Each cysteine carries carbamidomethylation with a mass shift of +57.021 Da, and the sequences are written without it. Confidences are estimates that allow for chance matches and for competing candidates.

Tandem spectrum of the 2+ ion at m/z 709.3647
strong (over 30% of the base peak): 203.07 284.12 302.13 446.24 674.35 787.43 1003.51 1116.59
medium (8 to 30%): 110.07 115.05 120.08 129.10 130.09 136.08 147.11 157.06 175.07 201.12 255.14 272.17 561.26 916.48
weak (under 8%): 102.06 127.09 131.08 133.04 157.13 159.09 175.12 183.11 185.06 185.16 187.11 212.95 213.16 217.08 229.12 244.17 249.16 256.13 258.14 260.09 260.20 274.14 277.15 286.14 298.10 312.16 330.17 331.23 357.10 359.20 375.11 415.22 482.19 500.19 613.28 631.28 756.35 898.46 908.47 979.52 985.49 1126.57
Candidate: DSVISEIIDSSPR
Estimated confidence: secure, 99%
Competing matches: n/a
PTMs: none
Elemental formula: C59H100N16O24
Monoisotopic mass: 1416.7096 Da
Bonds covered: 11 of 12
Source protein: PDZ domain-containing protein (DPMN_083918, A0A9D3Y9V6)
Residues: 251-263
Observed mass: 1416.715 Da
Assigned peaks: y9 1003.51; b3-H2O 284.12; y4 446.24; y10 1116.59; y6 674.35; b3 302.13; b2 203.07; y7 787.43; y8 916.48; y5 561.26; a2 175.07; IS internal 201.12; y2-NH3 255.14; y2 272.17; VI-CO internal 185.16; ISE internal 330.17; b2-H2O 185.06; y3 359.20; ID internal 229.12; y1 175.12; IS-H2O internal 183.11; b4 415.22; ISE-H2O internal 312.16; y9-H2O 985.49; SE internal 217.08; SV internal 187.11; y8-H2O 898.46; imm. E 102.06; b6-H2O 613.28; a3 274.14; VI internal 213.16

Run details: The material is from Dreissena polymorpha. The proteins were cleaved with trypsin. The instrument was Q Exactive HF.